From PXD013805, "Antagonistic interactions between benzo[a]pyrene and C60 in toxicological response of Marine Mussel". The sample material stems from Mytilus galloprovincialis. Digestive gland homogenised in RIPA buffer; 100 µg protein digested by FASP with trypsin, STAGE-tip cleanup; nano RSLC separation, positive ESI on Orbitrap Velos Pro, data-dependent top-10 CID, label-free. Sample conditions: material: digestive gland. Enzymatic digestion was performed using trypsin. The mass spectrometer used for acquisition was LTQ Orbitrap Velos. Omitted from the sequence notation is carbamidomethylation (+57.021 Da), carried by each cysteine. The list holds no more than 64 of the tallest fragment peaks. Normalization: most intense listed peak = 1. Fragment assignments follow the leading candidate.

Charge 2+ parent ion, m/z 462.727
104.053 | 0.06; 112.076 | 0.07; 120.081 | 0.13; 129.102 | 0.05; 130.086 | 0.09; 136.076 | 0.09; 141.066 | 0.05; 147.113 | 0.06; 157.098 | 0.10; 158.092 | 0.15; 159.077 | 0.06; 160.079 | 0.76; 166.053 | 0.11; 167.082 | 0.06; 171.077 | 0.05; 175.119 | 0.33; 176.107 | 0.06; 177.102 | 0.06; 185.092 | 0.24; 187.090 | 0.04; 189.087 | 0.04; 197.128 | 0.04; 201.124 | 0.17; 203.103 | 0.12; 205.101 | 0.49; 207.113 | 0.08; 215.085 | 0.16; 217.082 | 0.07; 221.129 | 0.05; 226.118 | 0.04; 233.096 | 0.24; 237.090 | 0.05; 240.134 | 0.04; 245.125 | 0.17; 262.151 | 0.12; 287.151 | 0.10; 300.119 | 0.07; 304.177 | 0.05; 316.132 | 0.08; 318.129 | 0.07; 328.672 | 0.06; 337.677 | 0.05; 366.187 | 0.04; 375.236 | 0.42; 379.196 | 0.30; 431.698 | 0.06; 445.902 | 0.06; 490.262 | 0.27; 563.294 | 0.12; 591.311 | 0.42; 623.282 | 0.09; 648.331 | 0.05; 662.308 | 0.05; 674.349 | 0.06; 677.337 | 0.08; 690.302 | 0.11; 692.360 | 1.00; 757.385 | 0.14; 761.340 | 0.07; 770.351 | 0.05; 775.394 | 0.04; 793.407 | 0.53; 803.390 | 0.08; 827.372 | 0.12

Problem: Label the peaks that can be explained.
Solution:
mz,ion
175.119,y1
262.151,y2
375.236,y3
490.262,y4
591.311,y5
692.360,y6
793.407,y7
233.096,b2
158.092,y1-NH3
245.125,y2-NH3
287.151,y5-H2O²⁺
674.349,y6-H2O
337.677,y6-H2O²⁺
775.394,y7-H2O
215.085,b2-H2O
316.132,b3-H2O
205.101,a2
185.092,internal TT-H2O
189.087,internal TD-CO
201.124,internal LS
203.103,internal TT
217.082,internal TD
300.119,internal TTD-H2O
318.129,internal TTD
104.053,immonium M

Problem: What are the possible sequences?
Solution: MTTTDLSR
Confidence: firm, 99%

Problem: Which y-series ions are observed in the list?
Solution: y1, y2, y3, y4, y5, y6 and y7.